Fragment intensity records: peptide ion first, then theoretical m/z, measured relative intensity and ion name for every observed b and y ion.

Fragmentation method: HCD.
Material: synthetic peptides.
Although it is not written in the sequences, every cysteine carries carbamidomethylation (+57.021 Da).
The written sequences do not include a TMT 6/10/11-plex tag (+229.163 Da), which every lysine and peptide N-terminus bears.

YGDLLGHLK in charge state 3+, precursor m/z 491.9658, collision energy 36
-----
* 313.7130 -> 35 = y3²⁺
* 342.2237 -> 15 = y4²⁺
* 376.2757 -> 71 = y1
* 393.2336 -> 3 = b1
* 398.7657 -> 3 = y5²⁺
* 450.2550 -> 4 = b2
* 455.3078 -> 4 = y6²⁺
* 489.3598 -> 96 = y2
* 493.2689 -> 9 = b7²⁺
* 541.3320 -> 1 = y8²⁺
* 565.2819 -> 100 = b3
* 626.4187 -> 11 = y3
* 678.3660 -> 54 = b4
* 683.4402 -> 26 = y4
* 791.4501 -> 22 = b5
* 796.5242 -> 3 = y5
* 848.4716 -> 54 = b6
* 985.5305 -> 1 = b7
-----

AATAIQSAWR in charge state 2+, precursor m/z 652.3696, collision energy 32
-----
* 175.1190 -> 100 = y1
* 301.2073 -> 75 = b1
* 361.1983 -> 14 = y2
* 372.2444 -> 47 = b2
* 432.2354 -> 10 = y3
* 473.2921 -> 34 = b3
* 519.2674 -> 14 = y4
* 544.3292 -> 78 = b4
* 647.3260 -> 19 = y5
* 657.4133 -> 90 = b5
* 760.4100 -> 22 = y6
* 785.4719 -> 57 = b6
* 831.4471 -> 36 = y7
* 872.5039 -> 48 = b7
* 932.4948 -> 59 = y8
* 943.5410 -> 74 = b8
* 1003.5320 -> 92 = y9
* 1129.6204 -> 28 = b9
-----

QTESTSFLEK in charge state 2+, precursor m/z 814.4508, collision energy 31
-----
* 358.2288 -> 82 = b1
* 376.2757 -> 100 = y1
* 459.2765 -> 31 = b2
* 505.3183 -> 45 = y2
* 588.3190 -> 70 = b3
* 618.4024 -> 34 = y3
* 675.3511 -> 23 = b4
* 765.4708 -> 33 = y4
* 776.3987 -> 26 = b5
* 852.5028 -> 38 = y5
* 863.4308 -> 21 = b6
* 953.5505 -> 22 = y6
* 1010.4992 -> 35 = b7
* 1040.5825 -> 72 = y7
* 1123.5833 -> 30 = b8
* 1169.6251 -> 35 = y8
* 1252.6259 -> 74 = b9
* 1270.6729 -> 99 = y9
-----

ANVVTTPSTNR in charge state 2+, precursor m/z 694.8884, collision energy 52
-----
* 175.1190 -> 43 = y1
* 289.1619 -> 8 = y2
* 301.2073 -> 51 = b1
* 390.2096 -> 4 = y3
* 415.2502 -> 100 = b2
* 477.2416 -> 3 = y4
* 514.3187 -> 60 = b3
* 574.2944 -> 10 = y5
* 613.3871 -> 21 = b4
* 675.3420 -> 2 = y6
* 714.4348 -> 6 = b5
* 776.3897 -> 2 = y7
-----

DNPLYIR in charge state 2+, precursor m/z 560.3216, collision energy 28
-----
* 175.1190 -> 100 = y1
* 288.2030 -> 17 = y2
* 345.1971 -> 53 = b1
* 451.2664 -> 7 = y3
* 459.2401 -> 79 = b2
* 556.2928 -> 14 = b3
* 564.3504 -> 3 = y4
* 661.4032 -> 38 = y5
* 669.3769 -> 89 = b4
* 775.4461 -> 80 = y6
* 832.4402 -> 87 = b5
* 945.5243 -> 26 = b6
-----

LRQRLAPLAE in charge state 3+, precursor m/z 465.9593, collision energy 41
-----
* 148.0604 -> 100 = y1
* 219.0975 -> 26 = y2
* 250.1813 -> 8 = b2²⁺
* 343.2543 -> 10 = b1
* 392.2612 -> 43 = b4²⁺
* 448.8032 -> 16 = b5²⁺
* 484.3218 -> 17 = b6²⁺
* 499.3554 -> 6 = b2
* 532.8481 -> 29 = b7²⁺
* 589.3902 -> 14 = b8²⁺
* 627.4139 -> 6 = b3
* 783.5151 -> 5 = b4
-----

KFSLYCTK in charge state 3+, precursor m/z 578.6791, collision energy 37
-----
* 294.2177 -> 28 = b1²⁺
* 319.1807 -> 4 = y3²⁺
* 367.7519 -> 18 = b2²⁺
* 376.2757 -> 100 = y1
* 400.7123 -> 1 = y4²⁺
* 411.2679 -> 100 = b3²⁺
* 467.8099 -> 58 = b4²⁺
* 477.3234 -> 52 = y2
* 549.3416 -> 45 = b5²⁺
* 587.4281 -> 14 = b1
* 629.3569 -> 20 = b6²⁺
* 637.3541 -> 59 = y3
* 679.8808 -> 10 = b7²⁺
* 734.4965 -> 4 = b2
* 800.4174 -> 42 = y4
* 821.5286 -> 7 = b3
* 913.5015 -> 9 = y5
* 934.6126 -> 7 = b4
* 1000.5335 -> 9 = y6
* 1097.6759 -> 7 = b5
* 1147.6019 -> 12 = y7
* 1257.7065 -> 3 = b6
* 1358.7543 -> 2 = b7
-----

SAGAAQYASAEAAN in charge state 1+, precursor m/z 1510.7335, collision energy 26
-----
* 317.2022 -> 15 = b1
* 388.2393 -> 14 = b2
* 445.2608 -> 7 = b3
* 516.2979 -> 20 = b4
* 587.3350 -> 38 = b5
* 715.3936 -> 68 = b6
* 878.4570 -> 89 = b7
* 949.4941 -> 100 = b8
* 1036.5261 -> 59 = b9
* 1107.5632 -> 60 = b10
* 1236.6058 -> 98 = b11
* 1307.6429 -> 76 = b12
* 1378.6801 -> 93 = b13
-----

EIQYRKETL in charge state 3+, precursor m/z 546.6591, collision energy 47
-----
* 132.1019 -> 9 = y1
* 233.1496 -> 8 = y2
* 359.2128 -> 100 = b1
* 460.2636 -> 10 = b5²⁺
* 472.2969 -> 55 = b2
* 519.8109 -> 1 = y6²⁺
* 583.8402 -> 5 = y7²⁺
* 600.3555 -> 33 = b3
* 640.3822 -> 5 = y8²⁺
* 703.4138 -> 1 = b7²⁺
* 719.4501 -> 8 = y4
* 763.4188 -> 9 = b4
* 919.5199 -> 6 = b5
-----

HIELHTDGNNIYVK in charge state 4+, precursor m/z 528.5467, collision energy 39
-----
* 238.1757 -> 1 = y2²⁺
* 305.1815 -> 3 = b3²⁺
* 359.1960 -> 2 = b7³⁺
* 367.2291 -> 19 = b1
* 376.2757 -> 93 = y1
* 430.2530 -> 13 = b5²⁺
* 454.2318 -> 1 = b10³⁺
* 475.3441 -> 99 = y2
* 480.3132 -> 7 = b2
* 480.7769 -> 18 = b6²⁺
* 538.2903 -> 25 = b7²⁺
* 566.8011 -> 16 = b8²⁺
* 609.3558 -> 34 = b3
* 623.8225 -> 70 = b9²⁺
* 638.4075 -> 100 = y3
* 680.8440 -> 84 = b10²⁺
* 722.4398 -> 33 = b4
* 737.3860 -> 6 = b11²⁺
* 859.4988 -> 13 = b5
* 960.5464 -> 3 = b6
-----

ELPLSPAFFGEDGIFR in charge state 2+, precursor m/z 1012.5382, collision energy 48
-----
* 175.1190 -> 25 = y1
* 322.1874 -> 6 = y2
* 359.2128 -> 100 = b1
* 472.2969 -> 26 = b2
* 492.2929 -> 40 = y4
* 569.3496 -> 8 = b3
* 607.3198 -> 4 = y5
* 682.4337 -> 5 = b4
* 769.4657 -> 5 = b5
* 793.3839 -> 1 = y7
* 937.5556 -> 1 = b7
* 940.4523 -> 2 = y8
* 1087.5208 -> 1 = y9
* 1255.6106 -> 1 = y11
-----